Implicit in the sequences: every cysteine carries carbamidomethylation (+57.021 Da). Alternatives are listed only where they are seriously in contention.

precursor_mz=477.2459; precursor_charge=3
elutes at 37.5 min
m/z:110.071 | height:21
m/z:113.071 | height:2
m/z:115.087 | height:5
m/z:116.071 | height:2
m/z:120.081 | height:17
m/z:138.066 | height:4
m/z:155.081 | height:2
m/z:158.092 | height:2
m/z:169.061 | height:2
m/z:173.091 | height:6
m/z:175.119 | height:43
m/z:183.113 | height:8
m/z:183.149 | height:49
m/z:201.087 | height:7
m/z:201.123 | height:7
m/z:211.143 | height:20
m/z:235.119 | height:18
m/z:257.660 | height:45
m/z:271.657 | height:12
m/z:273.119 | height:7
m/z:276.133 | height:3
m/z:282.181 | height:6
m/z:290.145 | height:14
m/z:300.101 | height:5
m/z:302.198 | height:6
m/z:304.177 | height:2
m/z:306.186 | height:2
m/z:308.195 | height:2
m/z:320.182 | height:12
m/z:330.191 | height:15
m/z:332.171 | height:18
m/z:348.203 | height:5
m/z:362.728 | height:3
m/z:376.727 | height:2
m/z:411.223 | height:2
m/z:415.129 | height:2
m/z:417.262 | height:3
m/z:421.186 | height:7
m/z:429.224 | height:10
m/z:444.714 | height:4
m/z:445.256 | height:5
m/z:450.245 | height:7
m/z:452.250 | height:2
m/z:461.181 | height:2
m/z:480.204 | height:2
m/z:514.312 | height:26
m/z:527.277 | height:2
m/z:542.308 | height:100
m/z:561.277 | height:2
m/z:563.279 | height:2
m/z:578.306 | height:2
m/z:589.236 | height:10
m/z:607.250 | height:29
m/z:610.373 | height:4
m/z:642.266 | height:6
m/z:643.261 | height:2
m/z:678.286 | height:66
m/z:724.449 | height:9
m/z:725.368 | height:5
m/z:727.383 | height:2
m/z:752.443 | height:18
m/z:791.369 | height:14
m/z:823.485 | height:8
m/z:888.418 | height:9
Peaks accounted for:
m/z 110.071: immonium H
m/z 158.092: y1-NH3
m/z 173.091: int. AE-CO
m/z 175.119: y1
m/z 183.149: int. PL-CO
m/z 201.087: int. AE
m/z 211.143: int. PL
m/z 235.119: int. PH
m/z 271.657: b5 2+
m/z 273.119: y2-NH3
m/z 282.181: int. PLA
m/z 290.145: y2
m/z 304.177: a3
m/z 308.195: int. PLP
m/z 320.182: b6 2+
m/z 332.171: b3
m/z 348.203: int. HPL
m/z 376.727: b7 2+
m/z 411.223: int. PLAE
m/z 421.186: y3
m/z 429.224: b4
m/z 444.714: y8 2+
m/z 445.256: int. PHPL
m/z 461.181: y4-NH3
m/z 514.312: a5
m/z 542.308: b5
m/z 589.236: y5-H2O
m/z 607.250: y5
m/z 678.286: y6
m/z 724.449: a7
m/z 752.443: b7
m/z 791.369: y7
m/z 823.485: b8
m/z 888.418: y8
Likeliest peptide: PPHPLPLAEGMDR
Probability correct: 0.99
Modified residues: none; Precursor error: -1.7 ppm; Matched intensity: 77%; Backbone bonds with an ion: 9 of 12; Source protein: Uncharacterized protein C8orf74 (C8orf74, Q6P047); Location: 147-159; Measured neutral mass: 1428.716 Da

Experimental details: Sample organism: Homo sapiens. Spectra were acquired by HCD fragmentation.